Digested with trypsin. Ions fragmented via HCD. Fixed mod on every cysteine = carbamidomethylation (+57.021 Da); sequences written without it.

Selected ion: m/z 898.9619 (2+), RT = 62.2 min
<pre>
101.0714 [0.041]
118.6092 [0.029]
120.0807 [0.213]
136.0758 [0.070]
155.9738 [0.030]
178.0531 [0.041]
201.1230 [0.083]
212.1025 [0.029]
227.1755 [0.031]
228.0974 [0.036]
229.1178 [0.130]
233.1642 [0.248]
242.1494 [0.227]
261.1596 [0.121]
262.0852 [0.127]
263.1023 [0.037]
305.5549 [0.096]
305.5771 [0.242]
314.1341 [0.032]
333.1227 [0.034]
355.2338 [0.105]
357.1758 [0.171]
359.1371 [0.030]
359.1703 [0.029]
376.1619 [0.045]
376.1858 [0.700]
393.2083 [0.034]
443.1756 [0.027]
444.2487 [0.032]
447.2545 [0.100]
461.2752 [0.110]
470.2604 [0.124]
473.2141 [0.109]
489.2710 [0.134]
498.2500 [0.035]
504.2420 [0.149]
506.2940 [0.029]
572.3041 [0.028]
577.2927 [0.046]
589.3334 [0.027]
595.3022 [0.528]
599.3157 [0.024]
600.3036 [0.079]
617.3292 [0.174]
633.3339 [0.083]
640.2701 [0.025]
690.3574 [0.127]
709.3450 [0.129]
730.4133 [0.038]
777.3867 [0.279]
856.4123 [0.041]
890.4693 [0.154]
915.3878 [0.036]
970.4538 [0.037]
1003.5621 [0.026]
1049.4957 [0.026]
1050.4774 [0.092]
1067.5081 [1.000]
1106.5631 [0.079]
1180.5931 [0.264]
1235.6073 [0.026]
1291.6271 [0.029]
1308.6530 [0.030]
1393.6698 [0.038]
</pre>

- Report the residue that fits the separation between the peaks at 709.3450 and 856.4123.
  With a residue mass of 147.0684, phenylalanine (F) matches the gap of 147.0673.

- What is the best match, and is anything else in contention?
  1. IFDLQLPNFNPSEEK[Label:13C(6)] | 99%

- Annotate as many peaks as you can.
  101.0714: imm(Q)
120.0807: imm(F)
201.1230: internal DL-CO
212.1025: internal PN
229.1178: internal DL
233.1642: a2
242.1494: internal LQ
261.1596: b2
263.1023: internal FD
314.1341: internal PSE
355.2338: internal LQL
357.1758: internal DLQ
359.1703: internal PNF
376.1619: internal NFN
376.1858: b3
393.2083: y3-H2O
443.1756: internal PSEE
461.2752: a4
470.2604: internal DLQL
473.2141: internal PNFN
489.2710: b4
498.2500: y4
504.2420: internal FDLQ
577.2927: y5-H2O
589.3334: a5
595.3022: y5
599.3157: b5-H2O
600.3036: b5-NH3
617.3292: b5
709.3450: y6
730.4133: b6
856.4123: y7
970.4538: y8
1049.4957: y9-H2O
1050.4774: y9-NH3
1067.5081: y9
1180.5931: y10
1291.6271: y11-NH3
1308.6530: y11

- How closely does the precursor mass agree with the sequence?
  Using the theoretical m/z of 898.9617, one obtains an error of +0.3 ppm.

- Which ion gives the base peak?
  Peak at m/z 1067.5081, assigned y9: the last 9 residues (PNFNPSEEK), charge 1+.

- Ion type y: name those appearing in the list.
  y4, y5, y6, y7, y8, y9, y10 and y11.